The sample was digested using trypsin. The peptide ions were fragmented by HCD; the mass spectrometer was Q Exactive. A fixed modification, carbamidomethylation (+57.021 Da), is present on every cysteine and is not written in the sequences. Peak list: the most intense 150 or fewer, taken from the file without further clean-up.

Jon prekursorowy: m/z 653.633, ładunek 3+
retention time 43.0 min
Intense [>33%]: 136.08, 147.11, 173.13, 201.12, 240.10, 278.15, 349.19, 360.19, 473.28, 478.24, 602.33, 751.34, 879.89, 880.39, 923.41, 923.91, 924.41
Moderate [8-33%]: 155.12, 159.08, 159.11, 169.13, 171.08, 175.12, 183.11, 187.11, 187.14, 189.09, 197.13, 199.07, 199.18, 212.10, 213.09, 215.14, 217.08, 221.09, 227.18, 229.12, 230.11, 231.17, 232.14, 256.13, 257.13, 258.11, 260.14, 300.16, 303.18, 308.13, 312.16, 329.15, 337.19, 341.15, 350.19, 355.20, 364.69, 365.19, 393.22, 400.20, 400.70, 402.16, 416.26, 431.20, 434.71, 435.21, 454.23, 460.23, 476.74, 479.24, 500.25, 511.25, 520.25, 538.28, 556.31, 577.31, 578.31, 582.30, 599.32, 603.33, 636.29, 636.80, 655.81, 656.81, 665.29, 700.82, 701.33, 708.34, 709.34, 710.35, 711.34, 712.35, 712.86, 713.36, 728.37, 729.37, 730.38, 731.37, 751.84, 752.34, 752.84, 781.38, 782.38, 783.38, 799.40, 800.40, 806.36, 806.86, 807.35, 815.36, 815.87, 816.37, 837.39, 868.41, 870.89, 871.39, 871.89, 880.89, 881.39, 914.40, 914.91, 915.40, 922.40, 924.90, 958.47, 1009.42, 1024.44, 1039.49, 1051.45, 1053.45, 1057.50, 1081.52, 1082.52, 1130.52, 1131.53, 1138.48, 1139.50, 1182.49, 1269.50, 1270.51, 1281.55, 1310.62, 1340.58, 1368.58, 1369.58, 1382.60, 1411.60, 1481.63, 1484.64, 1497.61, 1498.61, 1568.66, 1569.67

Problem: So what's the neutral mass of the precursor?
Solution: Multiplying (m/z − 1.00728) by 3 gives a neutral mass of 1957.877 Da.

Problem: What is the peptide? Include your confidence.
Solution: {"LSEQTERYDEMVEAMK": "99%"}

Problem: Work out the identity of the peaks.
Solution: 147.11 y1 | 278.15 y2 | 349.19 y3 | 478.24 y4 | 708.34 y6 | 837.39 y7 | 636.29 y10^2 | 700.82 y11^2 | 751.34 y12^2 | 815.36 y13^2 | 879.89 y14^2 | 923.41 y15^2 | 201.12 b2 | 1382.60 b11 | 260.14 y2-18 | 460.23 y4-18 | 1484.64 y12-17 | 806.36 y13-18^2 | 806.86 y13-17^2 | 870.89 y14-18^2 | 914.40 y15-18^2 | 183.11 b2-18 | 312.16 b3-18 | 173.13 a2 | 189.09 int(SE-28) | 199.07 int(SE-18) | 212.10 int(QT-18) | 217.08 int(SE) | 229.12 int(VE) | 230.11 int(QT) | 240.10 int(EQ-18) | 258.11 int(EQ) | 300.16 int(VEA) | 431.20 int(MVEA) | 136.08 Y immonium | 350.19 y3 isotope | 479.24 y4 isotope | 636.80 y10^2 isotope | 709.34 y6 isotope | 751.84 y12^2 isotope | 752.34 y12^2 2nd isotope | 752.84 y12^2 3rd isotope | 807.35 y13-17^2 isotope | 815.87 y13^2 isotope | 816.37 y13^2 2nd isotope | 871.39 y14-18^2 isotope | 871.89 y14-18^2 2nd isotope | 880.39 y14^2 isotope | 880.89 y14^2 2nd isotope | 881.39 y14^2 3rd isotope | 914.91 y15-18^2 isotope | 923.91 y15^2 isotope | 924.41 y15^2 2nd isotope | 924.90 y15^2 3rd isotope
Probably co-isolated: SAPVYITVGDGGNQEGLAGR [z=3] - 159.08 b2 | 175.12 y1 | 232.14 y2 | 256.13 b3 | 303.18 y3 | 355.20 b4 | 416.26 y4 | 473.28 y5 | 602.33 y6 | 958.47 y10 | 1130.52 y12